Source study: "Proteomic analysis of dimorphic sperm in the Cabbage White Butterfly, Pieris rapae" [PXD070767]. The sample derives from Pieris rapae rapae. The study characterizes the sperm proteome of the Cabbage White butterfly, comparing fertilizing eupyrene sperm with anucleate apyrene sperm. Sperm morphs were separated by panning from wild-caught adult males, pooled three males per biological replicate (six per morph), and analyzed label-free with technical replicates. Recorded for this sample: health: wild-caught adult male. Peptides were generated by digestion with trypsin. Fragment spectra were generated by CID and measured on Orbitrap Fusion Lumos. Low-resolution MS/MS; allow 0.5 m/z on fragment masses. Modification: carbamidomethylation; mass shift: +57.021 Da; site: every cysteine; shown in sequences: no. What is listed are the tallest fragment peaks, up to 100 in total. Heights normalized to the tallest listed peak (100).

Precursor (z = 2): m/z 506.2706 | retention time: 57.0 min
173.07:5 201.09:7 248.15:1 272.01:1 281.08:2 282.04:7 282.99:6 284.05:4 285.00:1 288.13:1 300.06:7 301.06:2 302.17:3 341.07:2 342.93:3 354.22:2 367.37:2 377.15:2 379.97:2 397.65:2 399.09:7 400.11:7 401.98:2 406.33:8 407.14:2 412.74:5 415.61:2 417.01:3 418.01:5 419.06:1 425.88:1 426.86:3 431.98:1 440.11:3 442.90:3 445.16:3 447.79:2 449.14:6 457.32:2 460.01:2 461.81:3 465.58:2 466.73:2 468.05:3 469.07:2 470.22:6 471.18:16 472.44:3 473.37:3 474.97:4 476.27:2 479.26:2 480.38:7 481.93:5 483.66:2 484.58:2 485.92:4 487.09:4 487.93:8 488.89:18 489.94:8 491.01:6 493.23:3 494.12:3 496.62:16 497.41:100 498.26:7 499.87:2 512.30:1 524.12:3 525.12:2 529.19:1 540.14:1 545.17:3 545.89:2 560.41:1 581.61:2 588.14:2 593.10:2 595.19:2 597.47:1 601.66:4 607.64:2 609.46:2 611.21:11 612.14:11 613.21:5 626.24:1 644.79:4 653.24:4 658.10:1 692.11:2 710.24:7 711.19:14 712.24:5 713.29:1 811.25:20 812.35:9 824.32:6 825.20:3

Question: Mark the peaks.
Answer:
173.07 a2
201.09 b2
302.17 b3
497.41 precursor-H2O++
653.24 y5
710.24 y6
811.25 y7
812.35 y7 iso1

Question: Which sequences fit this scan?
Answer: SLTGYLETK
P(correct): 99%

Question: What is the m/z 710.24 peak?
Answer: That peak, m/z 710.24, is y6: the last 6 residues (GYLETK), charge 1+.

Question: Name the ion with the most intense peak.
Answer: The signal at m/z 497.41 is annotated precursor-H2O++: the whole peptide after loss of water.

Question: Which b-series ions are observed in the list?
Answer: b2 and b3.

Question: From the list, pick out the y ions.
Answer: y5, y6 and y7.